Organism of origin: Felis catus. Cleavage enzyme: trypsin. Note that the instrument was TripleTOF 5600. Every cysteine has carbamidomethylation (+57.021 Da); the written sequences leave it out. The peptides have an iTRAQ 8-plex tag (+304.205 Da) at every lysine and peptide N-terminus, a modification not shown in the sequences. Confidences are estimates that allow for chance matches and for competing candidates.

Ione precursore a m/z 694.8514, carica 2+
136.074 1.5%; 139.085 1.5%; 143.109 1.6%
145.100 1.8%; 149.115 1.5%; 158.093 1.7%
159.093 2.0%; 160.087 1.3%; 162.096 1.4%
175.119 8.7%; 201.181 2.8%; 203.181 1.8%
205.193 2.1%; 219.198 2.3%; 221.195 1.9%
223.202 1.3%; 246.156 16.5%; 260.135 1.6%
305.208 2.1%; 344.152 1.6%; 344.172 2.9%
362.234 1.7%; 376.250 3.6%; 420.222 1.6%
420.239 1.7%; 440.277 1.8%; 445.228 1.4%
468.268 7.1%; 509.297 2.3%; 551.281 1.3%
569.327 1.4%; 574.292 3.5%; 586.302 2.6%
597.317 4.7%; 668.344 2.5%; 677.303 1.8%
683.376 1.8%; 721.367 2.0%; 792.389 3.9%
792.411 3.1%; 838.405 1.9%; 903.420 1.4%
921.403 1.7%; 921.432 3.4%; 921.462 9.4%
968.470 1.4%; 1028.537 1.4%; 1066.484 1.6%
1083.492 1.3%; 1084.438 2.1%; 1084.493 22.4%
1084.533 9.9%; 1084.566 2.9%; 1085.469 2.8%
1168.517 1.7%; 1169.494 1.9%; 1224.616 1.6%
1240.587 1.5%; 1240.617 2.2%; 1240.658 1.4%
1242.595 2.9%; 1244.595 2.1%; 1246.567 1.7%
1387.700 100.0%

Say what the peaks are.
y1 +R at 175.12, y6 at 721.37, y7 +A at 792.39, y8 +E at 921.43, b1 +Y at 468.27, b2 +E at 597.32, b3 +A at 668.34, b7 at 1028.54, y1-NH3 at 158.09, y2-NH3 at 344.17, y3-NH3 at 445.23, y8-H2O at 903.42, b5-H2O at 838.41, a1 at 440.28, a2 at 569.33, Imm-Y at 136.07, Imm-W at 159.09, cleaved tag at 305.21

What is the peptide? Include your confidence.
YEATSATWR (firm)

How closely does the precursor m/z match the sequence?
-11.3 ppm, based on a calculated m/z of 694.8592.

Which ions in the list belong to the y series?
y1, y6, y7 and y8.

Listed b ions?
b1, b2, b3 and b7.

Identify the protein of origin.
Neutral ceramidase (ASAH2, A0ABI7WCU4), residues 690 to 698.